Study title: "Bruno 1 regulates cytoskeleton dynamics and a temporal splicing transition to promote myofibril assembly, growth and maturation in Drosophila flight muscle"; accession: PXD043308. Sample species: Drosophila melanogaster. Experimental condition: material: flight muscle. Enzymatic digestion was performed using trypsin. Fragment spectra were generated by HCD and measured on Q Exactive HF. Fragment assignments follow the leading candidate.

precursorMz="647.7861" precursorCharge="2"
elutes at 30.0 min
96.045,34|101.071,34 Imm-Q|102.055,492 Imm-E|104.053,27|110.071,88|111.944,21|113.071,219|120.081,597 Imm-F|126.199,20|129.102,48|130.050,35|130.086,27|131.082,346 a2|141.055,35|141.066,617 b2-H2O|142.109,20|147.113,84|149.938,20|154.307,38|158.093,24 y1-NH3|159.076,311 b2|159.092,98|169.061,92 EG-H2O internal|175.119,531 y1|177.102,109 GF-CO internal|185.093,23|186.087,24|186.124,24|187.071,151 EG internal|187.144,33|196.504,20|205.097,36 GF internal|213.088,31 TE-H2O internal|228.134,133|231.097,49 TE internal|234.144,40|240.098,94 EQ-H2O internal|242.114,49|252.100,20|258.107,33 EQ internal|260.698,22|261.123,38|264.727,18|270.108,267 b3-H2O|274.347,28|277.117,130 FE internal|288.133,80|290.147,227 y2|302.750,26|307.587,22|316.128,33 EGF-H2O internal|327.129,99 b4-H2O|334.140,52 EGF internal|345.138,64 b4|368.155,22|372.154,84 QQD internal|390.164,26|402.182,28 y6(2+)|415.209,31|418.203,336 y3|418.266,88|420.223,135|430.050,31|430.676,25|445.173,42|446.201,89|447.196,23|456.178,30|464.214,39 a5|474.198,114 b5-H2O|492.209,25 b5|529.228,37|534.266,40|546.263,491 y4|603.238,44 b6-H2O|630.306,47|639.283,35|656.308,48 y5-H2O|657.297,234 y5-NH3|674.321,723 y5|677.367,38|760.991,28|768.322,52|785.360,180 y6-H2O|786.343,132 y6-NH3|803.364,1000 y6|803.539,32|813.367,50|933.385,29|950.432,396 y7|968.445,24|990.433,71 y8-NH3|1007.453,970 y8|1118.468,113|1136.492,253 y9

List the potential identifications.
GTEGFEQQQDR
ID confidence: 99%

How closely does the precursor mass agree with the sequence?
Computed m/z 647.7866, giving -0.7 ppm error.

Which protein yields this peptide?
Glutamate decarboxylase (Gad1, P20228), residues 389 to 399.